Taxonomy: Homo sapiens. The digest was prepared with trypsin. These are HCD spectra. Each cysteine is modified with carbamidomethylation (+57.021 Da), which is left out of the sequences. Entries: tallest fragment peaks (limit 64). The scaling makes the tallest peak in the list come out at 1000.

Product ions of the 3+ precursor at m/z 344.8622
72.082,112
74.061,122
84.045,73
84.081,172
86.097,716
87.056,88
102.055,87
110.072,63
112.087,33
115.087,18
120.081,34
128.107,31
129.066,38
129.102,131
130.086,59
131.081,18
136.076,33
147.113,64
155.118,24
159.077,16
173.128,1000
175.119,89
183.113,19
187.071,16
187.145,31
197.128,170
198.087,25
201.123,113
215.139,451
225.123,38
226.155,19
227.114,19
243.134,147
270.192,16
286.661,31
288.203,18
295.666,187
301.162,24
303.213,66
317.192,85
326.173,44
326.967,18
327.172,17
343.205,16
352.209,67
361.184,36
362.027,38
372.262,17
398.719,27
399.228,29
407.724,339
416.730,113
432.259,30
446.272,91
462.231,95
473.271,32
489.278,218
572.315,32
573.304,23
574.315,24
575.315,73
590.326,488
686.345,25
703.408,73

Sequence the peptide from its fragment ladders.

Neutral precursor mass: 1031.565 Da, from m/z 344.8622 at charge 3+.

y series, read from the C-terminus, beginning at water plus a proton (19.018):
y1 147.113: +128.095 = K
y2 303.213: +156.100 = R
y3 432.259: +129.046 = E
y4 489.278: +57.019 = G
y5 590.326: +101.048 = T
y6 703.408: +113.082 = L/I
Remainder from the last y ion to MH+: 329.16 = an unresolved gap

Sequence with mass gaps: (329.16 Da)LTGERK. Any L could be I.

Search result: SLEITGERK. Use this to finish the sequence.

329.16 Da is SLE, whose residues add up to 329.159.
The peptide's calculated mass is 1031.561 Da.

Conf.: 99%
Identified fragments: 173.128 is a2 | 86.097 is imm L/I | 590.326 is y5 | 215.139 is internal-IT | 407.724 is y7-H2O^2+ | 489.278 is y4 | 295.666 is y5^2+ | 84.081 is imm K-NH3 | 197.128 is internal-IT-H2O | 243.134 is internal-LE | 129.102 is y1-H2O | 74.061 is y1^2+ | 201.123 is b2 | 416.730 is y7^2+ | 102.055 is imm E | 84.045 is imm E-H2O | 703.408 is y6 | 352.209 is y6^2+ | 303.213 is y2 | 147.113 is y1 | 130.086 is y1-NH3 | 225.123 is internal-LE-H2O | 112.087 is imm R-NH3 | 473.271 is y8^2+ | 572.315 is y5-H2O | 286.661 is y5-H2O^2+ | 187.145 is internal-IT-CO | 432.259 is y3 | 573.304 is y5-NH3 | 183.113 is b2-H2O | 131.081 is internal-TG-CO | 343.205 is y6-H2O^2+ | 187.071 is internal-GE | 159.077 is internal-TG